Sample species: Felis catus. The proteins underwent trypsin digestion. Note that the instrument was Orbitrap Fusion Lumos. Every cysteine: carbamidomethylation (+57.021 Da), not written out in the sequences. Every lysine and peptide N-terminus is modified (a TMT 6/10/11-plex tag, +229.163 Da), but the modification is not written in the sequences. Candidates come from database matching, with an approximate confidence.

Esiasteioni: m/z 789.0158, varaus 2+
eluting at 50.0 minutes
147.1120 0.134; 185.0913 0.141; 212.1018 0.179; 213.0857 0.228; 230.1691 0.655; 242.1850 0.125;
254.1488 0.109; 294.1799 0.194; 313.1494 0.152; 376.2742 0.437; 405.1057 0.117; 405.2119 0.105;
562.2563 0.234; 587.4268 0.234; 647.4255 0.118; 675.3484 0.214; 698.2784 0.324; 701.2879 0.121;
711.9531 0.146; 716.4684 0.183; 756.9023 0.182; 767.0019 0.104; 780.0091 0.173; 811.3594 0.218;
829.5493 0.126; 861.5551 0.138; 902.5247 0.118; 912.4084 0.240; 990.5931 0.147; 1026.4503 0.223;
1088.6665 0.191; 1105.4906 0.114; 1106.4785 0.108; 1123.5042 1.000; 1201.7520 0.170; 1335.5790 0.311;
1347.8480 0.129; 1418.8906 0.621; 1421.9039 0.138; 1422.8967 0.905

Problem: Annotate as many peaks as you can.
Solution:
tag ion 230.1691
y1 376.2742
b1 587.4268
b6 1088.6665
b2 716.4684
precursor-H2O²⁺ 780.0091
b7 1201.7520
y7 990.5931
y6 861.5551
b3 829.5493
y4 647.4255

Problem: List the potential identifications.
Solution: KELTSALK, probability 99%

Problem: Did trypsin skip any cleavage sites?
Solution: 1 altogether: after K1.

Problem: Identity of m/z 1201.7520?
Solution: Peak at m/z 1201.7520, assigned b7: the first 7 residues (KELTSAL), charge 1+.

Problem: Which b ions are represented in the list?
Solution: b1, b2, b3, b6 and b7.

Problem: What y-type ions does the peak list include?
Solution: y1, y4, y6 and y7.